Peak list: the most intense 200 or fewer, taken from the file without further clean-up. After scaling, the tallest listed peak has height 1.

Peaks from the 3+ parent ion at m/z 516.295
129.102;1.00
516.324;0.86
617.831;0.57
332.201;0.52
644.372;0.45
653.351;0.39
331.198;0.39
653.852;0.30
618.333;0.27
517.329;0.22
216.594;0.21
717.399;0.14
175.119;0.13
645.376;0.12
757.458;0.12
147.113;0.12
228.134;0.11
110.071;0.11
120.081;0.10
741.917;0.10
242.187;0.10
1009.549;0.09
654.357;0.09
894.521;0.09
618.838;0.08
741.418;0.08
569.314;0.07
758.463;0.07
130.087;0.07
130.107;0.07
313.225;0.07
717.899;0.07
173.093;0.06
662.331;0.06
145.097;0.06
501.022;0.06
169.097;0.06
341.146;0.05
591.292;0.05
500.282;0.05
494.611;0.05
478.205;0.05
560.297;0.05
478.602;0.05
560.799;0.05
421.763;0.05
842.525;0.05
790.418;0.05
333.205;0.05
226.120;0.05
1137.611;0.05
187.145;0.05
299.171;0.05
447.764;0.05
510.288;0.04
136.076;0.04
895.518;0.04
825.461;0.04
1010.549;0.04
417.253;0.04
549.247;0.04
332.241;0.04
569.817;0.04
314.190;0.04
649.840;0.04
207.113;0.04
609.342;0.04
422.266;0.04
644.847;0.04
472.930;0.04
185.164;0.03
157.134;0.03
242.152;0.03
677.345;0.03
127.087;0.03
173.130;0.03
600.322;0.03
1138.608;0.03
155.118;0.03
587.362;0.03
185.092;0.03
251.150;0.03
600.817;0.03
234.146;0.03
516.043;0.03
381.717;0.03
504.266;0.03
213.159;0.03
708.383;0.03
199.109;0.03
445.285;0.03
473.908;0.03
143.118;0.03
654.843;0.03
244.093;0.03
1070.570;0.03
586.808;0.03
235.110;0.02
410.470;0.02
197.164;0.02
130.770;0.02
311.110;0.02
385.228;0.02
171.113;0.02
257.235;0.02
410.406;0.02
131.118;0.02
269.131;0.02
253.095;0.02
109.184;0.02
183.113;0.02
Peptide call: IKAPQDHIGAVLER, 99%
Mods: none; Molecular formula: C68H115N21O20; Theoretical neutral mass: 1545.8627 Da; Cleavages seen: 11 of 13; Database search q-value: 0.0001; Observed mass: 1545.863 Da; Stretches of unproven order: A10-V11, L12-E13
Fragment ions: 175.119 y1 +R; 417.253 y3 +LE; 587.362 y5 +AV; 644.372 y6 +G; 757.458 y7 +I; 894.521 y8 +H; 447.764 y8²⁺; 1009.549 y9 +D; 1137.611 y10 +Q; 569.314 y10²⁺; 617.831 y11²⁺ +P; 717.399 y13²⁺ +KA; 478.602 y13³⁺; 242.187 b2 +IK; 313.225 b3 +A; 653.351 b6 +PQD; 790.418 b7 +H; 560.297 y10-H2O²⁺; 644.847 y12-NH3²⁺; 708.383 y13-H2O²⁺; 510.288 prec-H2O³⁺; 228.134 int. GAV; 242.152 int. IGA; 341.146 int. PQD; 478.205 int. PQDH; 591.292 int. PQDHI; 110.071 immonium H; 560.799 y10-H2O²⁺+i; 569.817 y10²⁺+i; 618.333 y11²⁺+i; 618.838 y11²⁺+2i; 645.376 y6+i; 654.357 b6+i; 717.899 y13²⁺+i; 758.463 y7+i; 895.518 y8+i; 1010.549 y9+i; 1138.608 y10+i

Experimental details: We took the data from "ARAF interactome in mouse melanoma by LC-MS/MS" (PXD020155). Species sampled: Mus musculus. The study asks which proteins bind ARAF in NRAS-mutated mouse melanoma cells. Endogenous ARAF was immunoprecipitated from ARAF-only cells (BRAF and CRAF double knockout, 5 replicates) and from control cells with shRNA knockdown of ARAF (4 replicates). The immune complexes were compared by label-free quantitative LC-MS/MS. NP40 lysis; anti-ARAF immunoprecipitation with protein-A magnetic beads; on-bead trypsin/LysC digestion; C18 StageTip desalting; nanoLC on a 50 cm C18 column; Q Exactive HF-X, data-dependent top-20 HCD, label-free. Sample conditions: strain: NRAS-mutated mouse melanoma cells; material: cultured melanoma cells; medium: HAM F-12 with 10% fetal bovine serum; extract: anti-ARAF immunoprecipitation, on-bead tryptic digest. Cleavage enzyme: trypsin. Instrument: Q Exactive HF-X; fragmentation: HCD.